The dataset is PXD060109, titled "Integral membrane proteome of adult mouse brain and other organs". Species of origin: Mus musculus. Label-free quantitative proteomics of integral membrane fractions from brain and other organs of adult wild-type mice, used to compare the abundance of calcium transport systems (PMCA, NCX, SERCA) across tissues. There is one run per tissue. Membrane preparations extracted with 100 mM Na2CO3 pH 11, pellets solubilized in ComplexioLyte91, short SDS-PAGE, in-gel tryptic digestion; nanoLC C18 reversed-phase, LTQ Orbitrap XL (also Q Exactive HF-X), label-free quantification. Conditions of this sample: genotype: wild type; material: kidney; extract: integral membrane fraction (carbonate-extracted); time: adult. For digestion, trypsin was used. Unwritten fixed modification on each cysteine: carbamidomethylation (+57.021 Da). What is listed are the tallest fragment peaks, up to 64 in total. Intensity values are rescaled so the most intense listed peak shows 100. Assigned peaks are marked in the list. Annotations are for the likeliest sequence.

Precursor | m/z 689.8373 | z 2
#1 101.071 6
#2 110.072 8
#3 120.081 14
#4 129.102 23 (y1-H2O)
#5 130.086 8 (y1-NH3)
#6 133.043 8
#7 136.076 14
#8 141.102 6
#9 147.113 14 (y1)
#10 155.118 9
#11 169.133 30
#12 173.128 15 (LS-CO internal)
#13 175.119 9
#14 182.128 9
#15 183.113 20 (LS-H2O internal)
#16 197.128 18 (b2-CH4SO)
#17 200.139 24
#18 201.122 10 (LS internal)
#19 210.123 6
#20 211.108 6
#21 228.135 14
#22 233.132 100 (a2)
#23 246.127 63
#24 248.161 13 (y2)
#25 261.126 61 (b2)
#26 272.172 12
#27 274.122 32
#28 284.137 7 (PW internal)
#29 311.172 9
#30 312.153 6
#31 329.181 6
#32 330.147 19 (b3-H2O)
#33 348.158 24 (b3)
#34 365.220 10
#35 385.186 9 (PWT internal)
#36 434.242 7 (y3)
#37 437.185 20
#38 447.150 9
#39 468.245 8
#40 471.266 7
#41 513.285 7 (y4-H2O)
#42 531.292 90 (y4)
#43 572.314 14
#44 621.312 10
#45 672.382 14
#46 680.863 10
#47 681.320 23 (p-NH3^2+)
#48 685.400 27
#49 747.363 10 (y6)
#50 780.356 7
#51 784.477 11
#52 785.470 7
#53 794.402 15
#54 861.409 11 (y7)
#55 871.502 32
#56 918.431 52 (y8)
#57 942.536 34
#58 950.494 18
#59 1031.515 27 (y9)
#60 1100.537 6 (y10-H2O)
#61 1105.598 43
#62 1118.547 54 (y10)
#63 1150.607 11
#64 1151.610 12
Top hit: M(ox)LSLGNSEPWTK
Conf.: 0.99
PTMs: oxidation on M1; Intensity explained: 51%; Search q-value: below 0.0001; Taxon: Mus musculus; Neutral mass: 1377.660 Da
Probably mixed in: CLYASVLTAQPR (2+), giving 175.12 -> y1; 272.17 -> y2; 274.12 -> b2; 437.19 -> b3; 471.27 -> y4; 572.31 -> y5; 685.40 -> y6; 871.50 -> y8; 942.54 -> y9; 1105.60 -> y10